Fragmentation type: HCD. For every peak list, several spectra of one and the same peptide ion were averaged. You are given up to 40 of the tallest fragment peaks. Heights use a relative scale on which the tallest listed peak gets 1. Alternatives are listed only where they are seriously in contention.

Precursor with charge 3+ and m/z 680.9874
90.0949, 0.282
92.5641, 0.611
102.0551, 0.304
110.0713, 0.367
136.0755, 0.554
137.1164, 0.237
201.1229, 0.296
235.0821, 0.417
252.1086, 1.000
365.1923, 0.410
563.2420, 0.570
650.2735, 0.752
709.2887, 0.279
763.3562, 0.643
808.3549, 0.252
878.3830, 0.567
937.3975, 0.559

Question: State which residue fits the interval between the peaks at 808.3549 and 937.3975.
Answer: Observed difference: 129.0426. Matching residue: glutamate (E). Residue mass: 129.0426.

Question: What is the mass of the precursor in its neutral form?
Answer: 2039.940 Da, where the mass equals 3 times (m/z − 1.00728).

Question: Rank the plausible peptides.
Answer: NHLN(+0.98)GN(+0.98)GVEIIDISPMGCR
Estimated probability: 0.99

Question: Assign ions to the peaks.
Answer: 252.1086 is b2, 650.2735 is y6, 763.3562 is y7, 563.2420 is y5, 878.3830 is y8, 937.3975 is b9, 235.0821 is b2-17, 365.1923 is b3, 110.0713 is immonium H, 102.0551 is immonium E, 201.1229 is internal IS, 709.2887 is b7, 808.3549 is b8